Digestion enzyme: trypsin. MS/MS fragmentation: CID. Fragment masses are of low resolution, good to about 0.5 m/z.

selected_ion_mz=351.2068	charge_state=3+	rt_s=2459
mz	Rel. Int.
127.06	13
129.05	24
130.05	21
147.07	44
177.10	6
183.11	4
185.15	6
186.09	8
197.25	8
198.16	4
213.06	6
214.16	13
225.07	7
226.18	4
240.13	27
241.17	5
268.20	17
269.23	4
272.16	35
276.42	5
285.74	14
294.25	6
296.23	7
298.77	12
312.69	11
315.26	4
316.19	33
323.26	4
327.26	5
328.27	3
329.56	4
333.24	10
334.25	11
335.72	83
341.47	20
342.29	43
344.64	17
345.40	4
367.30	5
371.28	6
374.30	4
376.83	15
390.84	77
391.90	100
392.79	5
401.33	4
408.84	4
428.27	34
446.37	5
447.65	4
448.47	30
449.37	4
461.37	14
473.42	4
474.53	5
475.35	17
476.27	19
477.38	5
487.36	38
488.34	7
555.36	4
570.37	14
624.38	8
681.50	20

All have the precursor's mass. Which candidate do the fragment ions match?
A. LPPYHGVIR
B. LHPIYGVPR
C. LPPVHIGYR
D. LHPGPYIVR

Option B. Matched fragment ions of the b and y series: 1 for A, 13 for B, 3 for C and 2 for D.

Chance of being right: 90%
Ions assigned: 272.16 = y2 | 296.23 = y5^2 | 312.69 = b5^2 | 341.47 = b6^2 | 371.28 = y3 | 390.84 = b7^2 | 401.33 = y7^2 | 428.27 = y4 | 461.37 = b4 | 624.38 = b5 | 681.50 = b6